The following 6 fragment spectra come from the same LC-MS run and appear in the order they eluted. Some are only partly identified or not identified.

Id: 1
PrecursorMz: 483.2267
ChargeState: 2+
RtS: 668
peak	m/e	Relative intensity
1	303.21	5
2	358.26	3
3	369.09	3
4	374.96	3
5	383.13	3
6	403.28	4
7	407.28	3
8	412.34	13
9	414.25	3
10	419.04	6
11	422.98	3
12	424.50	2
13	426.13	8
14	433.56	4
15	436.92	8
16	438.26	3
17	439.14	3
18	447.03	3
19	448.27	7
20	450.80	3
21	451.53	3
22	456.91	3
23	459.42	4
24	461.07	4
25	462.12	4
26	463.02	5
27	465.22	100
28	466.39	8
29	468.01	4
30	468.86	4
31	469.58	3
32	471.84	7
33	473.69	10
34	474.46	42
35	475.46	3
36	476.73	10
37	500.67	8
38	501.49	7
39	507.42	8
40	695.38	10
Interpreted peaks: y4 at 507.42, y6 +ST at 695.38, y7++ +Q at 412.34, b4 at 358.26, b5 +T at 459.42, parent-H2O++ at 474.46
Shortlist:
  AAQSTAM[Oxidation]NR (0.40)
Observed mass: 964.439 Da

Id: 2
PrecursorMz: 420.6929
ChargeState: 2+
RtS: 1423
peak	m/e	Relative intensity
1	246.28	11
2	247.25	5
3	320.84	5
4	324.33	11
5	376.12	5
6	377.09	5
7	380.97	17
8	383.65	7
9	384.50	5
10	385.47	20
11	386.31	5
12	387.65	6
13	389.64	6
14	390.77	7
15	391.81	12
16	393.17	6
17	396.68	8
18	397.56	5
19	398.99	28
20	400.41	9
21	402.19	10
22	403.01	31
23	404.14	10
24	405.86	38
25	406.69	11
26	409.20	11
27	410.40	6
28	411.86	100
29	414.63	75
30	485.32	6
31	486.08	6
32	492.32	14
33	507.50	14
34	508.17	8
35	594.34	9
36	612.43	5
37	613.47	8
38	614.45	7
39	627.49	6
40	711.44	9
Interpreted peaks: no assignments
Shortlist: unidentified
Observed mass: 839.371 Da

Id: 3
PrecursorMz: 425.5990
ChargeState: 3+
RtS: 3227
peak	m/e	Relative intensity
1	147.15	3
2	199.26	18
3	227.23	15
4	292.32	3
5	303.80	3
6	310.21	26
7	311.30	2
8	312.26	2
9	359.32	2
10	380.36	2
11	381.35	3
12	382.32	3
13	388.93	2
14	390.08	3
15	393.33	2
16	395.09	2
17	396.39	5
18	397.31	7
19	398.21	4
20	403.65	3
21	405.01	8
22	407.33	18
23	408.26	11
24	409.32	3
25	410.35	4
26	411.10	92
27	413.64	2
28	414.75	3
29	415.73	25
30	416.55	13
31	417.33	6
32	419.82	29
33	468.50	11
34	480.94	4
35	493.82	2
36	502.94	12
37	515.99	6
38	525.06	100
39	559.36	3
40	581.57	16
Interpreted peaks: y1 +K at 147.15, y3 +LV at 359.32, y7++ at 468.50, y8++ +L at 525.06, y9++ +L at 581.57, b2 +LL at 227.23, a2 at 199.26, parent-H2O+++ at 419.82
Shortlist:
  LLLYREQLVK (0.80)
  LILPHVDVQLK (0.10)
More than one sequence is compatible with the scan.
Observed mass: 1273.775 Da

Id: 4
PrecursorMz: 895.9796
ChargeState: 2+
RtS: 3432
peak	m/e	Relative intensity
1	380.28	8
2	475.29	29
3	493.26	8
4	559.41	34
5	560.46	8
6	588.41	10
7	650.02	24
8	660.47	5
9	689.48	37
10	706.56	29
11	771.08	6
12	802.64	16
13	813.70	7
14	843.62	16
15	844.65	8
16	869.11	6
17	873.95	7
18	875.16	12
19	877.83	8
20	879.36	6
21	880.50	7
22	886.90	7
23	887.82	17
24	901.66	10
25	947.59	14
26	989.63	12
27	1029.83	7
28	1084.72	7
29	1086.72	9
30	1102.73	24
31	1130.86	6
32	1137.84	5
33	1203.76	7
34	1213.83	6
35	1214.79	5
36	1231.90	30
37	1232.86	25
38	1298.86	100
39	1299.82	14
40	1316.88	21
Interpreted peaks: no assignments
Shortlist: unassigned
Observed mass: 1789.945 Da

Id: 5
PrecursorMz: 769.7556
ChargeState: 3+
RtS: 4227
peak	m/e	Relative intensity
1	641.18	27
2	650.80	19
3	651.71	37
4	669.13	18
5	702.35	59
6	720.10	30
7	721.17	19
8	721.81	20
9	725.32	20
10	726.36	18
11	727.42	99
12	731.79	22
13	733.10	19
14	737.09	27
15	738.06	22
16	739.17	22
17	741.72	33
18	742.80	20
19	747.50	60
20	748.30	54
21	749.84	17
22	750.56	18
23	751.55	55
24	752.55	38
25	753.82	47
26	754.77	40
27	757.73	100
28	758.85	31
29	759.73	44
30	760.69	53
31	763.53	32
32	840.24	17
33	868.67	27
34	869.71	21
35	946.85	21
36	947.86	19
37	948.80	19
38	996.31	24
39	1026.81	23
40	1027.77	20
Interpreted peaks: no assignments
Shortlist: no reliable match
Observed mass: 2306.245 Da

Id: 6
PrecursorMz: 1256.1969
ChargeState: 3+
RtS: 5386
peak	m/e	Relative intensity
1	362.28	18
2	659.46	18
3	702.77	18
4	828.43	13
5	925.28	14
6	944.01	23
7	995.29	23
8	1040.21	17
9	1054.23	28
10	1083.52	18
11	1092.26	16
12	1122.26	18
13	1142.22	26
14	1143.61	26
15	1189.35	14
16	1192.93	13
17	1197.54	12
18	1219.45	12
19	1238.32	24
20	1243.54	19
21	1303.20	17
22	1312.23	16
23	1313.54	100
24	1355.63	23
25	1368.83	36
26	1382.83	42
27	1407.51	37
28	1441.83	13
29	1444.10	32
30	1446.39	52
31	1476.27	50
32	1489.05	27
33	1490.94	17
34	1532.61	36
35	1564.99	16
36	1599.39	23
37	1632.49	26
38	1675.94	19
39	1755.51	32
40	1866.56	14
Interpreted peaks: no assignments
Shortlist: no reliable match
Observed mass: 3765.569 Da

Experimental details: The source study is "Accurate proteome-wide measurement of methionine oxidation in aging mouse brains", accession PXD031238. Source organism: Mus musculus. Sample conditions: strain: C57BL/6; material: brain cortex. The digesting enzyme was trypsin. Mass spectrometer Orbitrap Fusion Lumos, fragmentation CID. Fragment masses are of low resolution, good to about 0.5 m/z.